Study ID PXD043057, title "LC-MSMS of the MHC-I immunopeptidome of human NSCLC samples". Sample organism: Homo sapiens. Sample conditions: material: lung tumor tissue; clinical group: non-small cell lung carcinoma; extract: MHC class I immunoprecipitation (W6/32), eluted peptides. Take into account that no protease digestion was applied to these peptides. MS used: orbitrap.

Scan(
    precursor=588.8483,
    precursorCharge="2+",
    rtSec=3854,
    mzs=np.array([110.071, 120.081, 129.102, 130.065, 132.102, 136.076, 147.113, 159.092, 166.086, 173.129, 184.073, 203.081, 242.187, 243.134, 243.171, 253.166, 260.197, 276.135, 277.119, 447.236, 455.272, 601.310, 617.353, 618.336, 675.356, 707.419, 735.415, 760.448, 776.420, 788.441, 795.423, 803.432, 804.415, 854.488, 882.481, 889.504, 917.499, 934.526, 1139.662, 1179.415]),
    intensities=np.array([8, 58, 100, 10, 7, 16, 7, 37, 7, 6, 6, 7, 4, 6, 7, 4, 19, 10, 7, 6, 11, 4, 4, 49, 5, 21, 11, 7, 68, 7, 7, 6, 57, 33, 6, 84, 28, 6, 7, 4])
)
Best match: IRANYWLKL (prob. 0.99)
Modifications: none
Precursor error: +0.5 ppm
Matched intensity: 52%
Cleavages seen: 5 of 8
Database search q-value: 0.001
Organism: Homo sapiens
Ions assigned: 889.504 a7 | 776.420 a6 | 804.415 b6 | 618.336 b5 | 159.092 imm. W | 917.499 b7 | 260.197 y2 | 136.076 imm. Y | 455.272 b4 | 132.102 y1 | 243.171 y2-17 | 253.166 b2-17 | 601.310 b5-17 | 242.187 y2-18